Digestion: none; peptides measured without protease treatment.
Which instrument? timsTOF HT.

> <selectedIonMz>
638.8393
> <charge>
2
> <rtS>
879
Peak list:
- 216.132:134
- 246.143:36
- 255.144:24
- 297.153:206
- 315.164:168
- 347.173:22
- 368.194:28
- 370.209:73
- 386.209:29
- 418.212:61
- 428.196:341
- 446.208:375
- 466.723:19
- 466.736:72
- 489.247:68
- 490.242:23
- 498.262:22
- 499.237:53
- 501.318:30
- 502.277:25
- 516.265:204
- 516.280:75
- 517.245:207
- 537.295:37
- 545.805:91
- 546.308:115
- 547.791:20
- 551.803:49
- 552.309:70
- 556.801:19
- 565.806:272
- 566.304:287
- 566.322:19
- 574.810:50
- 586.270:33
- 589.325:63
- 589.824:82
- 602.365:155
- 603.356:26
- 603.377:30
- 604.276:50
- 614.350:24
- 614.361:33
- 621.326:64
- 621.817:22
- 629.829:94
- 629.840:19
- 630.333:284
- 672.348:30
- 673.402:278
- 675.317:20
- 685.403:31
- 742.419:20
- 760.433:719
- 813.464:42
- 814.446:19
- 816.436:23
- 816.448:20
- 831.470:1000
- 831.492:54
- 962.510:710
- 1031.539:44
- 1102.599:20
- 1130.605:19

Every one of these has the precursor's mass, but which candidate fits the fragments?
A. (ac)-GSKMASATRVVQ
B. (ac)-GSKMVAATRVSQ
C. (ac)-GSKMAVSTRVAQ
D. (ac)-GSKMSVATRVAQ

A
Matched b and y fragment ions: 19 for A, 8 for B, 10 for C and 8 for D.

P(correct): 0.99
Fragment assignments:
  831.470 y8
  760.433 y7
  962.510 y9
  446.208 b4
  428.196 b4-H2O
  566.304 b11++ isotope
  630.333 precursor-NH3++
  673.402 y6
  565.806 b11++
  517.245 b5
  297.153 b3-H2O
  516.265 b10++
  315.164 b3
  602.365 y5
  216.132 internal SK
  546.308 y10++ isotope
  629.829 precursor-H2O++
  545.805 y10++
  589.824 y11++ isotope
  466.736 b9++
  489.247 a5
  589.325 y11++
  418.212 a4
  499.237 b5-H2O
  604.276 b6
  1031.539 b10
  813.464 y8-H2O
  537.295 y10-NH3++
  246.143 y2
  586.270 b6-H2O
  501.318 y4
  347.173 internal SKM
  675.317 b7
  742.419 y7-H2O
  1102.599 a11
  1130.605 b11
  814.446 y8-NH3
  556.801 b11-H2O++